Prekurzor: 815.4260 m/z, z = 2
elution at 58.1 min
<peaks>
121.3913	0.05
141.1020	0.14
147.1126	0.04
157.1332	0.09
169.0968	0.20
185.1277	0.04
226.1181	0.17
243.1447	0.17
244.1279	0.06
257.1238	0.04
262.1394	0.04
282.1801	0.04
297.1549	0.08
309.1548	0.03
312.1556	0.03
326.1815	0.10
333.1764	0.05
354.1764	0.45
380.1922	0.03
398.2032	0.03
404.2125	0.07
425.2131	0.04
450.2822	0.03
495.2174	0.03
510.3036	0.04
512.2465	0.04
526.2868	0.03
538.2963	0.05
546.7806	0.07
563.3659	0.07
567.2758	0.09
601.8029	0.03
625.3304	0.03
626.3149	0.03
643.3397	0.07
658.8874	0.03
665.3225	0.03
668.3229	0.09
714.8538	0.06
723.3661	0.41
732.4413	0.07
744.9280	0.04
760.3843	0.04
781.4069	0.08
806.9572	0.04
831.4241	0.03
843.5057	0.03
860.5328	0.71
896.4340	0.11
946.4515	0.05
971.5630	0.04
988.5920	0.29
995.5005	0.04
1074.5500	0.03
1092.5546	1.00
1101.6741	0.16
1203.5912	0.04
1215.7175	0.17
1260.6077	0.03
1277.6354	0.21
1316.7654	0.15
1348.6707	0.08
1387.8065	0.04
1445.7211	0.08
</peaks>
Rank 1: ALPAGQPVDLTYAADK, probability 0.99
Modified residues: none; Molecular formula: C73H116N18O24; Explained intensity: 60%; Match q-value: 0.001; Observed mass: 1628.837 Da; Peptide ends: one end was not made by the enzyme
Fragment ions: 147.1126 [y1], 262.1394 [y2], 333.1764 [y3], 404.2125 [y4], 567.2758 [y5], 668.3229 [y6], 781.4069 [y7], 896.4340 [y8], 995.5005 [y9], 1092.5546 [y10], 546.7806 [y10^2+], 1277.6354 [y12], 1348.6707 [y13], 1445.7211 [y14], 723.3661 [y14^2+], 185.1277 [b2], 282.1801 [b3], 538.2963 [b6], 244.1279 [y2-18], 1074.5500 [y10-18], 1203.5912 [y11-17], 601.8029 [y11-18^2+], 1260.6077 [y12-17], 714.8538 [y14-17^2+], 157.1332 [a2], 510.3036 [a6], 141.1020 [int(PA-28)], 169.0968 [int(PA)], 226.1181 [int(QP)], 257.1238 [int(AGQ)], 312.1556 [int(PVD)], 354.1764 [int(PAGQ)], 526.2868 [int(PVDLT)]

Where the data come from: The material is from Segatella baroniae B14. Sample details: strain: B14; material: cells; medium: M2-B. Proteins were cut into peptides with trypsin. Precursors were fragmented using HCD; instrument: Q Exactive HF.